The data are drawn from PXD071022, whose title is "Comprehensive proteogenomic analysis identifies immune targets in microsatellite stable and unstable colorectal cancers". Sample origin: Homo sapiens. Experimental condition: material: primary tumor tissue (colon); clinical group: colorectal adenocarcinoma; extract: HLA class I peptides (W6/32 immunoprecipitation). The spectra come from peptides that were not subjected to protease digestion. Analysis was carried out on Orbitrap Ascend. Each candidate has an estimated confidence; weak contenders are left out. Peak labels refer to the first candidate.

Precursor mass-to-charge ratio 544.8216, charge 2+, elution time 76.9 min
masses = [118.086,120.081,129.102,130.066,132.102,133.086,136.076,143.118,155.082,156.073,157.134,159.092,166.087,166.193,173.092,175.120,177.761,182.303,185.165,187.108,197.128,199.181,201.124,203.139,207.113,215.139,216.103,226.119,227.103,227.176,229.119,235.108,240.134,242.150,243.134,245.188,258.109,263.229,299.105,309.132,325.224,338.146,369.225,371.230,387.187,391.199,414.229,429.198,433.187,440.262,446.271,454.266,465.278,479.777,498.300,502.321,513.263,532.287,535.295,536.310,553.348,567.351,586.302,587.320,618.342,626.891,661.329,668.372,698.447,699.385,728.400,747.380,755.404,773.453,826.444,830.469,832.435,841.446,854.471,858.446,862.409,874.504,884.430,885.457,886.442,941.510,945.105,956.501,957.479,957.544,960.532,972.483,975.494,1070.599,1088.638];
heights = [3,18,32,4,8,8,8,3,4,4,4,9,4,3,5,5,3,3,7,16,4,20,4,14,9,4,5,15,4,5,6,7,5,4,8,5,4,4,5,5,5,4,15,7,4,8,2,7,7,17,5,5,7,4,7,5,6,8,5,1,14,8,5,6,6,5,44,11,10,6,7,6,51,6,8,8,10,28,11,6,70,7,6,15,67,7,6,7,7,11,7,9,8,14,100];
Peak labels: 132.102 is y1 +L, 245.188 is y2 +L, 502.321 is y4 +KE, 698.447 is y6 +PV, 391.199 is b3 +KDF, 587.320 is b5 +PV, 957.544 is b8 +KEL, 227.176 is y2-H2O, 226.119 is b2-H2O, 227.103 is b2-NH3, 826.444 is b7-H2O, 536.310 is precursor-NH3++, 1088.638 is precursor, 120.081 is immonium F
Peptide: KDFPVKELL (90%)
Mods: none
Molecular formula: C52H85N11O14
Monoisotopic mass: 1087.6277 Da
Precursor error: +0.8 ppm
Cleavages seen: 4 of 8
Protein: Protein-arginine deiminase type-2 (PADI2, Q9Y2J8)
Stretches of unproven order: K1-F3, P4-V5, K6-E7